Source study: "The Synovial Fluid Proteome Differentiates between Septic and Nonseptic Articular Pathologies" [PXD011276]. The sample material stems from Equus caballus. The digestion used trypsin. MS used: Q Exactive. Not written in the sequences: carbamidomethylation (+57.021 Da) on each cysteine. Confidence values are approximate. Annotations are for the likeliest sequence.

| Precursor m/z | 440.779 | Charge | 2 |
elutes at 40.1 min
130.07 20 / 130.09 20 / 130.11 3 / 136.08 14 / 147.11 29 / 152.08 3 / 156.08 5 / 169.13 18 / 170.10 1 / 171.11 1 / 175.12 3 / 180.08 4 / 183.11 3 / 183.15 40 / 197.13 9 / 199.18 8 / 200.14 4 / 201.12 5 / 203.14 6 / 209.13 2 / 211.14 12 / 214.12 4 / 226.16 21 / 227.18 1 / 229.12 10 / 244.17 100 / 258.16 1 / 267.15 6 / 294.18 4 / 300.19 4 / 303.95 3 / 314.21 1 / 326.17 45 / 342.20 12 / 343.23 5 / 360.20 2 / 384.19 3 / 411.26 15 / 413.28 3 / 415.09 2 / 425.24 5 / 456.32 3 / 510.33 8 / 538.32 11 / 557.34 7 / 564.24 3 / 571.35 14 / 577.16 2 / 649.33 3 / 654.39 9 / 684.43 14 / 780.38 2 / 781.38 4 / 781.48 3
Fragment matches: 147.11 -> y1 +K | 244.17 -> y2 +P | 343.23 -> y3 +V | 456.32 -> y4 +L | 571.35 -> y5 +D | 684.43 -> y6 +L | 781.48 -> y7 +P | 197.13 -> b2 +VP | 425.24 -> b4 +LD | 538.32 -> b5 +L | 130.09 -> y1-NH3 | 226.16 -> y2-H2O | 169.13 -> a2 | 510.33 -> a5 | 183.15 -> internal-PL-CO | 201.12 -> internal-LD-CO | 211.14 -> internal-PL | 229.12 -> internal-LD | 326.17 -> internal-PLD | 342.20 -> internal-LDL
What it could be:
  VPLDLVPK (confident)
Mods: none; Molecular formula: C42H73N9O11; Calculated mass: 879.5430 Da; Bond coverage: 7 of 7; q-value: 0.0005; Protein: Complement C5 (C5, A0A9L0RMF3); Residues: 963-970; Protein's organism: Equus caballus; Neutral mass: 879.543 Da